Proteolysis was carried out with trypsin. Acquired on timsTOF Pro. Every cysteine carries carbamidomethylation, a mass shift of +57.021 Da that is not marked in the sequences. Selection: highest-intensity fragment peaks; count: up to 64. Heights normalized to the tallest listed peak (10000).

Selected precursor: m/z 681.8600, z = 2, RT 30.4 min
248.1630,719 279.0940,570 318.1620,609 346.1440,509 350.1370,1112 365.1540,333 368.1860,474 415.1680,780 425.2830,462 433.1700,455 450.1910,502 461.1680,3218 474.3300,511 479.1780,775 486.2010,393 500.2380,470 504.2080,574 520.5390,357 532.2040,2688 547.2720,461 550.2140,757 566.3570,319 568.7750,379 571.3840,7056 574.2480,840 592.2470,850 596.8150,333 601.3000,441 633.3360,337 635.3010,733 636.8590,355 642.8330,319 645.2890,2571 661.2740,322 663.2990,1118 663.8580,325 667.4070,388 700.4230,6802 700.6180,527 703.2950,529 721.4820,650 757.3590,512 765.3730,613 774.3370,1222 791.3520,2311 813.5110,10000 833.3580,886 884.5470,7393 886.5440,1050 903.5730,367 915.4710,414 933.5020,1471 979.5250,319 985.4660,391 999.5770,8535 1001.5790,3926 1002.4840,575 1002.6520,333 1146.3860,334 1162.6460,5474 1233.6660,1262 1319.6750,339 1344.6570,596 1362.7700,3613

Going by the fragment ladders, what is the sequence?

The precursor sits at m/z 681.8600 with charge 2+, so the neutral mass is 1361.705 Da.

The y ladder begins at 19.018 (water plus a proton) and is read from the C-terminus:
y2 248.1630: +229.1452 = a mass that would fit K + T
y4 474.3300: +226.1670 = a gap consistent with L/I + L/I
y5 571.3840: +97.0540 = P
y6 700.4230: +129.0390 = E
y7 813.5110: +113.0880 = L/I
y8 884.5470: +71.0360 = A
y9 999.5770: +115.0300 = D
y10 1162.6460: +163.0690 = Y
y11 1233.6660: +71.0200 = A
MH+ - last y ion: 129.05 = E

From the N-terminus, the b series, with one proton (1.007) as its origin:
b 479.1780: +478.1707 = a gap (residues unknown)
b 550.2140: +71.0360 = A
b 663.2990: +113.0850 = L/I
b 1002.4840: +339.1850 = a gap (residues unknown)
Last b ion to MH+ minus water: 342.22 = a gap (residues unknown)

b 1002.4840 plus y 474.3300 differs from the neutral mass plus two protons by 113.09 = L/I
b 1002.4840 plus y 248.1630 differs from the neutral mass plus two protons by 113.07 = L/I

These steps get as far as EAYDALEPLL[229.1452], leaving the gaps open. Read L as L or I.

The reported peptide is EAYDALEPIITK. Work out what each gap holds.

229.1452 = TK (calculated 229.143)
The whole peptide comes to 1361.708 Da, against 1361.705 measured.

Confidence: secure
Peaks accounted for: [(813.51, "y7"), (999.58, "y9"), (884.55, "y8"), (571.38, "y5"), (700.42, "y6"), (1162.65, "y10"), (461.17, "b4-H2O"), (532.20, "b5-H2O"), (645.29, "b6-H2O"), (1233.67, "y11"), (774.34, "b7-H2O"), (663.30, "b6"), (350.14, "internal-AYD"), (479.18, "b4"), (550.21, "b5"), (635.30, "a6"), (248.16, "y2"), (1002.48, "b9"), (474.33, "y4"), (346.14, "b3-H2O")]